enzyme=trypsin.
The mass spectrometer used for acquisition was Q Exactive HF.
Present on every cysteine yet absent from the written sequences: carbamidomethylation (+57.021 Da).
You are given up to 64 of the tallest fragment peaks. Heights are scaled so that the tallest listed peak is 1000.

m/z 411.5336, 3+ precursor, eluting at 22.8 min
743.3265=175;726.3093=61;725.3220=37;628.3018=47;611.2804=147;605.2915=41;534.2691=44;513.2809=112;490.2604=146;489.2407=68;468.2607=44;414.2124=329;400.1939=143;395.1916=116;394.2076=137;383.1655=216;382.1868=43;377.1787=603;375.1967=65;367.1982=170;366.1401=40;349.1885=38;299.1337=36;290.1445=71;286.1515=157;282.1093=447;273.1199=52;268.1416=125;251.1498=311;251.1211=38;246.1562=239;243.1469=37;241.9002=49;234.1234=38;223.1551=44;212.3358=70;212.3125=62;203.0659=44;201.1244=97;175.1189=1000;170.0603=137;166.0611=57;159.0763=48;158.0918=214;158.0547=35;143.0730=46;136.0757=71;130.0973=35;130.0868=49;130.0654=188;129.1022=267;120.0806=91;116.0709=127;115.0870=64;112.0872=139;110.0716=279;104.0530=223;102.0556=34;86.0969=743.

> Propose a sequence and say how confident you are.
QRDLDDLSDR
Probability: 99%
Other contenders: none

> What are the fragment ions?
175.1189 y1 | 290.1445 y2 | 377.1787 y3 | 490.2604 y4 | 605.2915 y5 | 400.1939 b3 | 513.2809 b4 | 628.3018 b5 | 743.3265 b6 | 158.0918 y1-NH3 | 273.1199 y2-NH3 | 268.1416 b2-NH3 | 382.1868 b3-H2O | 383.1655 b3-NH3 | 611.2804 b5-NH3 | 725.3220 b6-H2O | 726.3093 b6-NH3 | 201.1244 LS internal | 203.0659 SD internal | 86.0969 L/I immonium | 112.0872 R-NH3 immonium

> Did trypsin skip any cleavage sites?
The number of missed sites is 1: after R2.

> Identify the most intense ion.
m/z 175.1189 corresponds to y1, i.e. the last residue (R), charge 1+.

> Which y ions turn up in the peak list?
y1, y2, y3, y4 and y5.

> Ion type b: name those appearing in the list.
b3, b4, b5 and b6.